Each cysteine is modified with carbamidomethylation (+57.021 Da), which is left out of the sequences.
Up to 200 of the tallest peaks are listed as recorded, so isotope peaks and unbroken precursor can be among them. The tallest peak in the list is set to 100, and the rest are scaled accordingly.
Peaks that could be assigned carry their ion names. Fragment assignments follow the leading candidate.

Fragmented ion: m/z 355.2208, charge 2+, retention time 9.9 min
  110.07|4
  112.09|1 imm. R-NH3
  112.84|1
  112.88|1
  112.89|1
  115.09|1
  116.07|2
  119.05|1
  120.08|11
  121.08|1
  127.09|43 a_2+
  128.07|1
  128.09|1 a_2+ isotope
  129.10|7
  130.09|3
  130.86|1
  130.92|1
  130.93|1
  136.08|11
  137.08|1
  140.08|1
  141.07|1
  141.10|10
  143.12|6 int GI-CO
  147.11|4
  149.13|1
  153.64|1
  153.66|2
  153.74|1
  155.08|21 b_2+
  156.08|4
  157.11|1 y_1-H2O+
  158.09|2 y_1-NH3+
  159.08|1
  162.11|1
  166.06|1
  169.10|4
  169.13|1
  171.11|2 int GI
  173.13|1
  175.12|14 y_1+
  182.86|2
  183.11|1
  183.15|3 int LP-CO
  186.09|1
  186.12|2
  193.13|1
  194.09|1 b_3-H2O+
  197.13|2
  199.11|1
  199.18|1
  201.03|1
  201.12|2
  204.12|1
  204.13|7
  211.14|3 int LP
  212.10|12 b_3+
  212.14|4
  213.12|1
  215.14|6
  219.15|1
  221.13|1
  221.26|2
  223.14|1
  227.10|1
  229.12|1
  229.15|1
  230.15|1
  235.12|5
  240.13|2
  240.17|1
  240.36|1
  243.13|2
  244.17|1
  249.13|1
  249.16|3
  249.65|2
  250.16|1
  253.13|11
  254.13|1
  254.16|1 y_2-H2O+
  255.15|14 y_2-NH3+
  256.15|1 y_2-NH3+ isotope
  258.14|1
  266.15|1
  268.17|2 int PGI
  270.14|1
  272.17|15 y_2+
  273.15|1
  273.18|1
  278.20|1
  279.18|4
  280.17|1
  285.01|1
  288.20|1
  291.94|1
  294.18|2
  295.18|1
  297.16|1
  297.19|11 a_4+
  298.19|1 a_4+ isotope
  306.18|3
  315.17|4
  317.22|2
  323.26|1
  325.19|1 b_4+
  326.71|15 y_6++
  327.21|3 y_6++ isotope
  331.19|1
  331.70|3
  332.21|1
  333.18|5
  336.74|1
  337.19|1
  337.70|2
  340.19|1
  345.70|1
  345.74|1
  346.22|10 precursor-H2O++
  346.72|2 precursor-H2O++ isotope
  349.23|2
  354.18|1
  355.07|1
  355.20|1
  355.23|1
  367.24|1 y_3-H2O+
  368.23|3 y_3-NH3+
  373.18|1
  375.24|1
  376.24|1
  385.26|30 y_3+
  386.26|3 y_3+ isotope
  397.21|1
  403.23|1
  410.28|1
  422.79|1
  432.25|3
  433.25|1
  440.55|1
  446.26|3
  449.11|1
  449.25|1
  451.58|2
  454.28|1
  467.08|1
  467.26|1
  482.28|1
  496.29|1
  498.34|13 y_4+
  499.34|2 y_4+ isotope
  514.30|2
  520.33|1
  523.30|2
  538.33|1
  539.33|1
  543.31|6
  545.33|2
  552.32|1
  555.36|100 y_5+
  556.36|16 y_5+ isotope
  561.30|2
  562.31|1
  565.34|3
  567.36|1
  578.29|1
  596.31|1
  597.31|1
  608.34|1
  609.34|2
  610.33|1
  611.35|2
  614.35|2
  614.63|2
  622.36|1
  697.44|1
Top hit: GPGILPR
P(correct): 0.99
Other contenders: none in contention
Molecular formula: C32H56N10O8
Precursor mass error: -1.7 ppm
Share of listed intensity explained: 58%
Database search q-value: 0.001
Protein match: 2-oxoglutarate dehydrogenase, mitochondrial (KGD1, P20967)
Taxon: Saccharomyces cerevisiae

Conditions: Source species: Saccharomyces cerevisiae. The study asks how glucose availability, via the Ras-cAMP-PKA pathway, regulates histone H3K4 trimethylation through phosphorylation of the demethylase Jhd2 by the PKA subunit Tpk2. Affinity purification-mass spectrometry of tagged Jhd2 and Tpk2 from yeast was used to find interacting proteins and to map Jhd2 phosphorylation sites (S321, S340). Yeast grown in YPD to OD600 1.0; bead-beater lysis; anti-FLAG or IgG bead pull-down of tagged bait; on-bead reduction, alkylation, trypsin digestion; C18 desalting; nanoLC (PepMap C18, 70 min gradient) on Q Exactive HF, DDA; Proteome Discoverer search with phosphosites. Conditions of this sample: material: affinity-purified protein complexes from cell lysate; medium: YPD rich medium; time: grown to OD600 1.0; extract: anti-FLAG or IgG bead affinity purification, on-bead trypsin digest. Cleaved with trypsin. The fragmentation method was HCD, and the measurements were made on Q Exactive HF.